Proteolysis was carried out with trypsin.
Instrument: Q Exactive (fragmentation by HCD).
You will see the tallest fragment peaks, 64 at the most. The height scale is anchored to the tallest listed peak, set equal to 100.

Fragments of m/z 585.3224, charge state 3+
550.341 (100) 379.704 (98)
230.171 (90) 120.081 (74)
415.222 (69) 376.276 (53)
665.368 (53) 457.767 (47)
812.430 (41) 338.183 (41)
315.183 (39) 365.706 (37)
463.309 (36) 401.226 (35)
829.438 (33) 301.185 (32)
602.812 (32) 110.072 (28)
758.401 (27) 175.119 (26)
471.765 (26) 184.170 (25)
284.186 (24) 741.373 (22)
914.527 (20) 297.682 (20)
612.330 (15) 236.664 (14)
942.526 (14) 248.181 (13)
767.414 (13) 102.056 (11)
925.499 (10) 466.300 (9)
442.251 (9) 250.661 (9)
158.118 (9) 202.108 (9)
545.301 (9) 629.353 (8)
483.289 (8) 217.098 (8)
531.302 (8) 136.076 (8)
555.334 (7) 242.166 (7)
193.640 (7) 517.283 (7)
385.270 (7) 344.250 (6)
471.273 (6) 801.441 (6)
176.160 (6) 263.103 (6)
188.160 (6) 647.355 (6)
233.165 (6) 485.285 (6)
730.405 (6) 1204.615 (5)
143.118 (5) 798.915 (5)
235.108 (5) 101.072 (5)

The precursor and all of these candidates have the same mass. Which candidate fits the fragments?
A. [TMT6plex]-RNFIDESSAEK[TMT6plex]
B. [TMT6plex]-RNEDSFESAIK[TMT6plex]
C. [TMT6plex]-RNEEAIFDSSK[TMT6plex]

It's C: [TMT6plex]-RNEEAIFDSSK[TMT6plex]. The counts of b and y ions that match are 3 for A, 5 for B and 18 for C.

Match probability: 0.99
Interpreted peaks: y3 550.34, b4^2 379.70, cleaved tag 230.17, imm. F 120.08, b5^2 415.22, y1 376.28, y4 665.37, y5 812.43, b3^2 315.18, y2 463.31, b5 829.44, b8^2 602.81, b4 758.40, b6^2 471.77, b4-17 741.37, a6 914.53, b3-17 612.33, b6 942.53, imm. E 102.06, b6-17 925.50, b2^2 250.66, b7^2 545.30, b3 629.35, b2-17 483.29, b1^2 193.64, a5 801.44, internal-FD 263.10, y4-18 647.36, a4 730.41, b8 1204.62, internal-FD-28 235.11